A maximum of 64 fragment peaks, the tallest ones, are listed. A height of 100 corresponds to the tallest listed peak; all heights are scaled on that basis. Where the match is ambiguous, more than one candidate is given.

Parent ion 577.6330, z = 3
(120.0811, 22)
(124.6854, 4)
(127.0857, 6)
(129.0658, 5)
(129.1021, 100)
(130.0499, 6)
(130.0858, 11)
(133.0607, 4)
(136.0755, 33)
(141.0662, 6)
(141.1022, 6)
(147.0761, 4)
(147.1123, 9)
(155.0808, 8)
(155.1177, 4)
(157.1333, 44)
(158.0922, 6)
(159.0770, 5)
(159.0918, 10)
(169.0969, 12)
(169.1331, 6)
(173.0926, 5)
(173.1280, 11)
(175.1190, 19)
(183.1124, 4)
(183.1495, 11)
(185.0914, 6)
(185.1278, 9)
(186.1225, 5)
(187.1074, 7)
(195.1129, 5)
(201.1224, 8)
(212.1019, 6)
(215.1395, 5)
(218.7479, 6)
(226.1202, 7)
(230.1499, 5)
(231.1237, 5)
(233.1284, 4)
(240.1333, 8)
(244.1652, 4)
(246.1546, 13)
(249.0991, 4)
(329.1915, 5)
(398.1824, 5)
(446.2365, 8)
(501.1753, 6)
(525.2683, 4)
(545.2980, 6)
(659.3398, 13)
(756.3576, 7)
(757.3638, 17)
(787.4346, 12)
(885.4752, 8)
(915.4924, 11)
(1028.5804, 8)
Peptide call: AIEGM[Oxidation]NALQKNVAEAR [99%]
PTMs: oxidation on M5; Chemical formula: C71H123N23O25S; Mass error: -0.5 ppm; Explained intensity: 26%; Neutral mass: 1729.877 Da; Specificity: one end was not made by the enzyme; Order not shown by the fragments: A1-I2, E3-A7, A13-E14
Interpreted peaks: 157.1333: a2 | 175.1190: y1 | 659.3398: y6 | 246.1546: y2 | 787.4346: y7 | 915.4924: y8 | 185.1278: b2 | 446.2365: y4 | 1028.5804: y9 | 158.0922: y1-NH3 | 545.2980: y5

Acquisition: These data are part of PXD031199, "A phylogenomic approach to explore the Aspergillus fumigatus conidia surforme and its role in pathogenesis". Sample conditions: material: conidial surface peptides (trypsin shaving); medium: potato dextrose agar. The proteins underwent trypsin digestion. For these measurements the instrument was Q Exactive HF.